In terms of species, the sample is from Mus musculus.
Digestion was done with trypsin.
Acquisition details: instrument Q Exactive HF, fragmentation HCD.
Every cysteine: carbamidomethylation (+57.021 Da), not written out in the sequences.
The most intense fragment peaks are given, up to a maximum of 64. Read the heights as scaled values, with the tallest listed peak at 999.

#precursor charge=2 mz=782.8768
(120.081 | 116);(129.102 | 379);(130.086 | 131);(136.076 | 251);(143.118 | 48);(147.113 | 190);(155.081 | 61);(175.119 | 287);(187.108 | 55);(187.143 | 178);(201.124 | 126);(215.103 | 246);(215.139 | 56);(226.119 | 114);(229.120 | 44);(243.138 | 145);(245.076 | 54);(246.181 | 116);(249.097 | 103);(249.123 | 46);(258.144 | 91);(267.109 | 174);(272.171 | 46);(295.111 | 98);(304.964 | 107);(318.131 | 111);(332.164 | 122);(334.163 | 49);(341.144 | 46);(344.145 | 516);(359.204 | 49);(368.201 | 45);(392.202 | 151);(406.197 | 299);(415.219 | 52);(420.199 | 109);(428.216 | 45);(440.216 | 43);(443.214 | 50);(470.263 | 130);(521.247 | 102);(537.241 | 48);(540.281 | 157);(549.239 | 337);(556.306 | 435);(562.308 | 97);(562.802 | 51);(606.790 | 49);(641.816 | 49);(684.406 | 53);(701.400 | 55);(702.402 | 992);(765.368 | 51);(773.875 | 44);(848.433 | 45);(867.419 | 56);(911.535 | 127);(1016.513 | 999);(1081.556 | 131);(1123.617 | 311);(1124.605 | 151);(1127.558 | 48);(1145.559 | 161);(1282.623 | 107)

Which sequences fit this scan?
GPQHEPAGEVGSFPR
Confidence in the match: confident

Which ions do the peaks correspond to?
| m/z | ion |
|---|---|
| 175.119 | y1 |
| 272.171 | y2 |
| 848.433 | y8 |
| 1016.513 | y10 |
| 1145.559 | y11 |
| 1282.623 | y12 |
| 641.816 | y12++ |
| 155.081 | b2 |
| 420.199 | b4 |
| 549.239 | b5 |
| 1127.558 | y11-H2O |
| 521.247 | b11-H2O++ |
| 392.202 | a4 |
| 773.875 | prec-H2O++ |
| 226.119 | int. PAG |
| 120.081 | imm. F |